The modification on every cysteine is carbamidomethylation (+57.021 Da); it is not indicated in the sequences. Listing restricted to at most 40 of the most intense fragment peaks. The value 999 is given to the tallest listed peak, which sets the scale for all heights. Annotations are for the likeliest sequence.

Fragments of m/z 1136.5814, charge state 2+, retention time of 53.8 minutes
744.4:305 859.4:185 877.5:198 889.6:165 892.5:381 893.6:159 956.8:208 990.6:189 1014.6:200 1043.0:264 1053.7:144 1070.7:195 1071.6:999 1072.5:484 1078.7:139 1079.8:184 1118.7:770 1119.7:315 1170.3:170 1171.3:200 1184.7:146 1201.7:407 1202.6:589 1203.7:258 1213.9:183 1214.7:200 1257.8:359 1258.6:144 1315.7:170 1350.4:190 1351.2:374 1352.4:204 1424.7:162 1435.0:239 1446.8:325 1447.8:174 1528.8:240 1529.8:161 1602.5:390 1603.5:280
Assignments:
  744.4 y8
  859.4 y9
  892.5 b16++
  1070.7 b9
  1071.6 y11
  1072.5 y11 isotope
  1184.7 b10-NH3 or y12-H2O
  1201.7 b10
  1202.6 y12
  1203.7 y12 isotope
  1315.7 y13
  1446.8 y14
  1447.8 y14 isotope
  1528.8 b13
  1529.8 b13 isotope
Top candidate: DLKLENIMLMPDDGPTGTIAK 0.90
Elemental formula: C98H166N24O33S2 | Error: -0.4 ppm | Explained intensity: 45% | Bonds covered: 7 of 20 | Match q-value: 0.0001 | Measured neutral mass: 2271.148 Da | Residues whose order the peaks leave open: D1-I7, P11-D12, G14-T16, G17-K21

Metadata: Derived from Chlamydomonas reinhardtii. The sample: run type: fraction series; material: whole cells; fraction: 50. Protease used: trypsin. Which fragmentation method? CID. The fragment scans are low resolution (about ±0.5 m/z).